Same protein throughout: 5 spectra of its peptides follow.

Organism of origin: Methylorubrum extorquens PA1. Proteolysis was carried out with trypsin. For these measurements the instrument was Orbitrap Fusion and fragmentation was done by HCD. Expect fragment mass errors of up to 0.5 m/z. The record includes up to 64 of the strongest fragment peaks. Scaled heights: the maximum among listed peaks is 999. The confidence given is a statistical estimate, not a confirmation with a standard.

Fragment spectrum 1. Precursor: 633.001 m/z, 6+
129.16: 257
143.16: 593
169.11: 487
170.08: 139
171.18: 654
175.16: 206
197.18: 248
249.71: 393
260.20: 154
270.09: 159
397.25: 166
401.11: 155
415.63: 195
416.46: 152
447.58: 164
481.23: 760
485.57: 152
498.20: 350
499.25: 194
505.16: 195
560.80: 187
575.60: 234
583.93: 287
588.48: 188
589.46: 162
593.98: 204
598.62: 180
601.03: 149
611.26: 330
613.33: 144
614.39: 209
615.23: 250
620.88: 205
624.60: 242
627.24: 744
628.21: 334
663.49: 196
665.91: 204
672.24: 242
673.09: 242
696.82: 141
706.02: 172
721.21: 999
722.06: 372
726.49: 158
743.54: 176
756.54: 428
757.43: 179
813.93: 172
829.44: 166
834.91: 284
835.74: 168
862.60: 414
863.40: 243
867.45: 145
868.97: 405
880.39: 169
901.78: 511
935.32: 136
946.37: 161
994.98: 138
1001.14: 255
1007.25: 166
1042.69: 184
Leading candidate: AVVPVEAKPVTVTGADRTYDPDAPGGRPLHDLPPER
Posterior probability: 0.99
Fragment assignments:
143.16 a2
171.18 b2
175.16 y1
249.71 y4 2+
270.09 b3
401.11 y3
498.20 y4
611.26 y5
726.49 y6
756.54 y14 2+
813.93 y15 2+
834.91 y23 3+
862.60 y16 2+ or y24-H2O 3+
901.78 y25 3+
935.32 y26 3+

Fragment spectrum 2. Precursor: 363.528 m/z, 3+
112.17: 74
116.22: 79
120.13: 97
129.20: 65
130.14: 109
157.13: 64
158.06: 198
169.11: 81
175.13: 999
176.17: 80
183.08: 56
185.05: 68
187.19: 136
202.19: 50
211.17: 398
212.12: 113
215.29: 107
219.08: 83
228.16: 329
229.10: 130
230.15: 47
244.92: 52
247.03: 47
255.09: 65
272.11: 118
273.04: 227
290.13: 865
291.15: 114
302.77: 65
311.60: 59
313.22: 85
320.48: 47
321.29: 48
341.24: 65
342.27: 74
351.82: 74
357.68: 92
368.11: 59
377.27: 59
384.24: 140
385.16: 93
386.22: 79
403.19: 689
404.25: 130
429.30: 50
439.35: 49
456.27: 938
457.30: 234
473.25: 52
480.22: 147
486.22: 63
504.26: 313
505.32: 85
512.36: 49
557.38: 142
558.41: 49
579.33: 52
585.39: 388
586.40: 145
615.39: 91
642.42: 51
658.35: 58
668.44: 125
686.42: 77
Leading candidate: ARLDETIDR
Posterior probability: 0.99
Fragment assignments:
157.13 y1-H2O
158.06 y1-NH3
175.13 y1
211.17 b2-NH3
228.16 b2
272.11 y2-H2O
290.13 y2
313.22 a3
341.24 b3
357.68 precursor-H2O 3+
403.19 y3
404.25 y3 iso1
456.27 b4
457.30 b4 iso1
504.26 y4
505.32 y4 iso1
585.39 b5
586.40 b5 iso1
686.42 b6

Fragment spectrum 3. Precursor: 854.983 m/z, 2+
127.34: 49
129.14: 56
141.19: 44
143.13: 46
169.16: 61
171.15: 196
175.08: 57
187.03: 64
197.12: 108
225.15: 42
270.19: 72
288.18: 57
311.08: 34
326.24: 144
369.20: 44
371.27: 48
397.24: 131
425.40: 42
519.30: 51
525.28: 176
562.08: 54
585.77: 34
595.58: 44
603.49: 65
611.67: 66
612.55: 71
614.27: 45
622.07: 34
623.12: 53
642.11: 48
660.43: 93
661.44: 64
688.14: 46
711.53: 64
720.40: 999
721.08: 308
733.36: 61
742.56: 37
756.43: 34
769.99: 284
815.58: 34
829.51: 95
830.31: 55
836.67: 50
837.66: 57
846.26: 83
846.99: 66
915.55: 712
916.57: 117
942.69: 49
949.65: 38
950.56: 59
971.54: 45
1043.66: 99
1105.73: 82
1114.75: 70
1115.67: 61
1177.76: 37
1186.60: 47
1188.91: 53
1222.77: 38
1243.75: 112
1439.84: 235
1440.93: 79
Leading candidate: AVVPVEAKPVTVTGADR
Posterior probability: 0.99
Fragment assignments:
143.13 a2
171.15 b2
175.08 y1
270.19 b3
519.30 y5
720.40 y14 2+
769.99 y15 2+
846.26 precursor-H2O 2+
915.55 y9
916.57 y9 iso1
1043.66 y10
1114.75 y11
1115.67 y11 iso1
1243.75 y12
1439.84 y14
1440.93 y14 iso1

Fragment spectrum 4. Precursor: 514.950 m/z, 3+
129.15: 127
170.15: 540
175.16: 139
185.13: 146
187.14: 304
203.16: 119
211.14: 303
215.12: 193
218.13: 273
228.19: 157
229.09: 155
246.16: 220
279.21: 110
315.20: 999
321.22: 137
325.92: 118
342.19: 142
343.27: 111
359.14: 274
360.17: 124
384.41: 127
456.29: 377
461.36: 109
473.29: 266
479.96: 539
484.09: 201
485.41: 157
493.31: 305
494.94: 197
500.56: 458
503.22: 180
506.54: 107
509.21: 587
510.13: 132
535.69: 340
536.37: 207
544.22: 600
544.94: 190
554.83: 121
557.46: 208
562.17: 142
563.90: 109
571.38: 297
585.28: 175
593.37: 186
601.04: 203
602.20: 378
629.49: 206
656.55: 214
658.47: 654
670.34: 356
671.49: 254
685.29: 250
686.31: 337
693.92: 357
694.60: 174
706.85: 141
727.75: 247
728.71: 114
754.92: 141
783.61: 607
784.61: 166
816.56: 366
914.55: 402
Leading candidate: ARLDETIDRIQGR
Posterior probability: 0.99
Fragment assignments:
175.16 y1
215.12 y2-NH3
228.19 b2
315.20 y5 2+
342.19 y3-H2O
456.29 b4
473.29 y4
479.96 y8 2+
509.21 precursor-H2O 3+
535.69 b9 2+
544.22 y9 2+
585.28 b5
602.20 y10 2+
629.49 y5
656.55 b11 2+
658.47 y11 2+
686.31 b6
914.55 b8

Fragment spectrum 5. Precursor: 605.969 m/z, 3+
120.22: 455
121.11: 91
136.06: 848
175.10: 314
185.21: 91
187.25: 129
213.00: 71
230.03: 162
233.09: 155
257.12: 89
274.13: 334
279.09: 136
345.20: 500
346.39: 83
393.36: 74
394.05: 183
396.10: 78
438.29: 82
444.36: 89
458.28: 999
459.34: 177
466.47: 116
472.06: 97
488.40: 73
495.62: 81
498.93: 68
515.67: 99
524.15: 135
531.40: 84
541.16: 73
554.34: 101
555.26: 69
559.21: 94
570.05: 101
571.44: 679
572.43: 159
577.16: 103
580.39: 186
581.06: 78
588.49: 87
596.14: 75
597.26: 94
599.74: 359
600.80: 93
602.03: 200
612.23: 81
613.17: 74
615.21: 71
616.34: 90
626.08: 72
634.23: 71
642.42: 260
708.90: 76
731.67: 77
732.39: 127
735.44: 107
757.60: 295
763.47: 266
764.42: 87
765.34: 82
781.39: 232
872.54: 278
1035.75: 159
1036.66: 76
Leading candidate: QTPYSGFYDDALLAVR
Posterior probability: 0.99
Fragment assignments:
120.22 imm(F)
136.06 imm(Y)
175.10 y1
213.00 b2-NH3
230.03 b2
257.12 y2-NH3
274.13 y2
345.20 y3
458.28 y4
459.34 y4 iso1
554.34 y5-NH3
559.21 b5-H2O
571.44 y5
572.43 y5 iso1
577.16 b5
616.34 b6-H2O
634.23 b6
642.42 y6
757.60 y7
781.39 b7
872.54 y8

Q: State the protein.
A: DUF3618 domain-containing protein (BK022_06145, A0A1S1PBI9).

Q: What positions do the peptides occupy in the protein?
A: ARLDETIDR (17-25), ARLDETIDRIQGR (17-29), QTPYSGFYDDALLAVR (45-60), AVVPVEAKPVTVTGADR (91-107), AVVPVEAKPVTVTGADRTYDPDAPGGRPLHDLPPER (91-126).

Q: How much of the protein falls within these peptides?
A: A total of 65 of 128 residues (51%).